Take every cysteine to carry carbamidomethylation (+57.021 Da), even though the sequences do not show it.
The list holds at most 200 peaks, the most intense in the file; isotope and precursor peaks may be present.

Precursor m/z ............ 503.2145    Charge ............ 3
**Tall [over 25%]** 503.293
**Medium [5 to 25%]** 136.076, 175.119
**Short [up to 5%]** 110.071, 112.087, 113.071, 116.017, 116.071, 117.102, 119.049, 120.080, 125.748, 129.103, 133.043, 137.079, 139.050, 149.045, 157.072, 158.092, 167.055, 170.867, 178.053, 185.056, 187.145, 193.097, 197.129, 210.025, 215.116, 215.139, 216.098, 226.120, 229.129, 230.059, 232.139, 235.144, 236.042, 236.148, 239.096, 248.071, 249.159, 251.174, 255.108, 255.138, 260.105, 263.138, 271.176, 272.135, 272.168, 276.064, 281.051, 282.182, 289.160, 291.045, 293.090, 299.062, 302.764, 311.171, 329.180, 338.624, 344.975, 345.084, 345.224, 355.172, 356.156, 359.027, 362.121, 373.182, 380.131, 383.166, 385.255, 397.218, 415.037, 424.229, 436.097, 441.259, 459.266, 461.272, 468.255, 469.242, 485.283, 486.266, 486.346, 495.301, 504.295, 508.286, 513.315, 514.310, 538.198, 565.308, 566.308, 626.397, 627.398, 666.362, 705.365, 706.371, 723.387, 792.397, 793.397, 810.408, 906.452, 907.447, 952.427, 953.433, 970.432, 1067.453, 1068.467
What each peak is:
| m/z | ion |
|---|---|
| 175.119 | y1 +R |
| 232.139 | y2 +G |
| 345.224 | y3 +L |
| 508.286 | y4 +Y |
| 565.308 | y5 +G |
| 666.362 | y6 +T |
| 723.387 | y7 +G |
| 810.408 | y8 +S |
| 970.432 | y9 +C |
| 263.138 | b2 +YV |
| 538.198 | b4 +CD |
| 158.092 | y1-NH3 |
| 215.116 | y2-NH3 |
| 705.365 | y7-H2O |
| 792.397 | y8-H2O |
| 952.427 | y9-H2O |
| 1067.453 | y10-H2O |
| 235.144 | a2 |
| 216.098 | internal-GTG |
| 436.097 | internal-CDC |
| 112.087 | imm(R-NH3) |
| 133.043 | imm(C(cam)) |
| 136.076 | imm(Y) |
| 137.079 | imm(Y) isotope |
| 236.148 | a2 isotope |
| 566.308 | y5 isotope |
| 706.371 | y7-H2O isotope |
| 793.397 | y8-H2O isotope |
| 953.433 | y9-H2O isotope |
Top hit: YVCDCSGTGYLGR
P(correct): 0.99
Modifications: only the fixed ones
Elemental formula: C62H94N18O22S2
Calculated monoisotopic mass: 1506.6231 Da
Matched intensity: 17%

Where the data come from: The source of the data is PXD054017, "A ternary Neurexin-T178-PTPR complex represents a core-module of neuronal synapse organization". The study's record names Mus musculus and Rattus norvegicus. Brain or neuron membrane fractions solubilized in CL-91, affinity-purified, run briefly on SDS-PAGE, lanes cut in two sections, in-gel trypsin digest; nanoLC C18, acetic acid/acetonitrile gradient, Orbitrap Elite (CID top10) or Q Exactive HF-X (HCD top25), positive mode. Enzyme: trypsin.